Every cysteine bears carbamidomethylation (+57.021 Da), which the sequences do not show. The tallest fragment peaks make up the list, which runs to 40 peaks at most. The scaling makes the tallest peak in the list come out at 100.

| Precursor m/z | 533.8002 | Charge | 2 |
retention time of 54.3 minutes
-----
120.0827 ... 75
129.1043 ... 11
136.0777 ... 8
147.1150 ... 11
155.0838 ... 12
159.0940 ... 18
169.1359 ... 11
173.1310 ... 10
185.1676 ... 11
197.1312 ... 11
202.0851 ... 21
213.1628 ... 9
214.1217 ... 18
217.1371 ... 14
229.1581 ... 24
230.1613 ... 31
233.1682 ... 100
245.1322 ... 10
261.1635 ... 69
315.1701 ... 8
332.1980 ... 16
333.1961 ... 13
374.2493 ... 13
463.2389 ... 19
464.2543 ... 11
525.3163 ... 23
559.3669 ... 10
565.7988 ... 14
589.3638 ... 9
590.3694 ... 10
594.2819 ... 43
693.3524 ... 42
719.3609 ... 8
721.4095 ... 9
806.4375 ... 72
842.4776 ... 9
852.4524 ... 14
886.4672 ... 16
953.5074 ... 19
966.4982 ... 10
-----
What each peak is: 147.1150: y(1), 332.1980: y(3), 463.2389: y(4), 594.2819: y(5), 693.3524: y(6), 806.4375: y(7), 953.5074: y(8), 261.1635: b(2), 374.2493: b(3), 129.1043: y(1)-H2O, 315.1701: y(3)-NH3, 233.1682: a(2), 185.1676: LV-CO internal, 213.1628: LV internal, 120.0827: imm(F)
Possible peptides:
  IFLVMMQGK (99%)
Modified residues: none | Precursor error: +13.4 ppm | Matched intensity: 60% | Bond coverage: 7 of 8 | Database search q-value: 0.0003 | Measured neutral mass: 1065.586 Da | Residues whose order the peaks leave open: Q7-G8

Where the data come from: Digest: trypsin. The measurements used Q Exactive HF-X as the mass spectrometer and HCD for fragmentation.